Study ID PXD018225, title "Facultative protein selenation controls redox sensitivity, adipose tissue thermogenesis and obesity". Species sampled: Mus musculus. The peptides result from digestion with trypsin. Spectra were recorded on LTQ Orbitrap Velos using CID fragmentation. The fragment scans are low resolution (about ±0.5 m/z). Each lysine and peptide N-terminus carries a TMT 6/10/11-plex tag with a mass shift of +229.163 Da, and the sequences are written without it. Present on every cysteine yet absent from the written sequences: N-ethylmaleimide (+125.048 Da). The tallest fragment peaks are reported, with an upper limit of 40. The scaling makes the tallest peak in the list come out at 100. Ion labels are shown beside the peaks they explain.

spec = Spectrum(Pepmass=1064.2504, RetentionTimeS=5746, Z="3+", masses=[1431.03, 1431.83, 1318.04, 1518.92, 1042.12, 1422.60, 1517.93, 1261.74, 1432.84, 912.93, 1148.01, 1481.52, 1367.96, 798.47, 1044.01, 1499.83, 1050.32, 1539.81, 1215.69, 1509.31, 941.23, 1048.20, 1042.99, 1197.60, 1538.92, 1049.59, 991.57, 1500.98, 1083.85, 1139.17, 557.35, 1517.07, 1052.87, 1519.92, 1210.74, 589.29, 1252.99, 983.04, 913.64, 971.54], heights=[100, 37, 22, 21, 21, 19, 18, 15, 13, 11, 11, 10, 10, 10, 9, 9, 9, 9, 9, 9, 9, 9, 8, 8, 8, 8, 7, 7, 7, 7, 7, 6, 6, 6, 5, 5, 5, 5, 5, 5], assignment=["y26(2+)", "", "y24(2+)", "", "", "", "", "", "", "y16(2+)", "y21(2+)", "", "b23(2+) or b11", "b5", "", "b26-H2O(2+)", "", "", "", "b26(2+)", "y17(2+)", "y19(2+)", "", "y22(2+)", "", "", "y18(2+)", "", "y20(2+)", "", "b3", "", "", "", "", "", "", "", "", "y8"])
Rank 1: TPEIQVQALTGPNQGITEILMNRPNAR (probable, 90%)
Modifications: only the fixed ones
Calculated monoisotopic mass: 3189.7131 Da
Error: +5.1 ppm
Share of listed intensity explained: 46%
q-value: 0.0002
Protein match: Enoyl-CoA hydratase domain-containing protein 2, mitochondrial (Echdc2, Q3TLP5)
Location: 31-57
Taxon: Mus musculus
Order not shown by the fragments: P2-E3, I4-Q5, P12-I19, L20-A26